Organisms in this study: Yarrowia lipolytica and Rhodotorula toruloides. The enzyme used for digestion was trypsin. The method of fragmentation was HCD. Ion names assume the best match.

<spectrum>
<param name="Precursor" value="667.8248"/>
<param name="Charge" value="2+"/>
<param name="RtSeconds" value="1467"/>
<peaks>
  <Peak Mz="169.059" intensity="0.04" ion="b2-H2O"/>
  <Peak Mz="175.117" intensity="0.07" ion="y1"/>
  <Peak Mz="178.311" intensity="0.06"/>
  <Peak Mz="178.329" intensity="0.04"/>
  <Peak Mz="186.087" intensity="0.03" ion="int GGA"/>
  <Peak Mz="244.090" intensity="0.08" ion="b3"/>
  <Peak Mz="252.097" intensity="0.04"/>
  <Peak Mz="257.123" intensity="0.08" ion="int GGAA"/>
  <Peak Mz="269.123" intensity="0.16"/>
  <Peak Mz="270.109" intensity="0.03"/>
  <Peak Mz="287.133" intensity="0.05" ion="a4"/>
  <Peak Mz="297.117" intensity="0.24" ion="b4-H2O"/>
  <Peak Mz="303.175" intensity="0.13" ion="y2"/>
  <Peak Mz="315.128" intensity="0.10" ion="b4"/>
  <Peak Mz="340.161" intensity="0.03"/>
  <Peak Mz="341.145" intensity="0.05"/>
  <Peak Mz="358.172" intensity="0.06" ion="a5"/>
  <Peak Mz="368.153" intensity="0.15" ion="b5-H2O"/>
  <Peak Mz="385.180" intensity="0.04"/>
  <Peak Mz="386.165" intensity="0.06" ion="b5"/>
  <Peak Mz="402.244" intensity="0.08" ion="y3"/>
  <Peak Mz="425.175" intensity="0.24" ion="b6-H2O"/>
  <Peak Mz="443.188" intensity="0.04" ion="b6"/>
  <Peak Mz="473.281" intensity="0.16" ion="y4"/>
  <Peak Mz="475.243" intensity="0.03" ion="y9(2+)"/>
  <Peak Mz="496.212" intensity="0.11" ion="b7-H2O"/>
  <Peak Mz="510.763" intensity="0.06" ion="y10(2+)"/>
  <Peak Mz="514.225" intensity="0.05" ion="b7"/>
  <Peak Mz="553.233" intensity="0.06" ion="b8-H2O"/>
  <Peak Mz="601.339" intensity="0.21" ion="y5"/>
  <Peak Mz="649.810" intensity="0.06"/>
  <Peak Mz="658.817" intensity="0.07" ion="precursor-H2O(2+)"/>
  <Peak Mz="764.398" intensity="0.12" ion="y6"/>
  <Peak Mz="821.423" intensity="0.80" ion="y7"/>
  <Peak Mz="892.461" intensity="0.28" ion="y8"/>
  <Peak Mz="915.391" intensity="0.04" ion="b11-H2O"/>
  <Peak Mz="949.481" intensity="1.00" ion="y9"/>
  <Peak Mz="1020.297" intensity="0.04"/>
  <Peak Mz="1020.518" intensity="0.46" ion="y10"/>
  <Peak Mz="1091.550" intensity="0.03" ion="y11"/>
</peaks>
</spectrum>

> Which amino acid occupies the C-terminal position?
The residue is arginine (R).

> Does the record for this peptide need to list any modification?
None to report.

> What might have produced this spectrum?
- EGGAAGAGYQAVQR (99%)

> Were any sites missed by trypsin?
The peptide contains none.